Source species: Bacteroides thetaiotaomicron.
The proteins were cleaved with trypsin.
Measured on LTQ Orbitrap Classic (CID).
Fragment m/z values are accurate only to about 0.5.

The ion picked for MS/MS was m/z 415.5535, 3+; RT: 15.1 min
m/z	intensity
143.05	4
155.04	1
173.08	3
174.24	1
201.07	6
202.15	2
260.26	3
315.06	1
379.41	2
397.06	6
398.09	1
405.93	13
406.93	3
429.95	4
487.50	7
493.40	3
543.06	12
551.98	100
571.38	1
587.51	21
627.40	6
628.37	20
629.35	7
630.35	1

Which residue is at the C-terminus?
K, lysine.

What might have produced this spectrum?
AAEDVNKQELK (99%)

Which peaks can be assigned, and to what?
143.05 is b2+, 260.26 is y2+, 429.95 is y7++, 487.50 is y8++, 493.40 is b9++, 543.06 is y9-H2O++, 551.98 is y9++, 587.51 is y10++, 627.40 is y5-H2O+, 628.37 is y5-NH3+, 629.35 is y5-NH3+ M+1

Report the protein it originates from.
Discoidin domain-containing protein (KHY35_18850, A0A943HT52), residues 186 to 196 (shared; other genes: 5).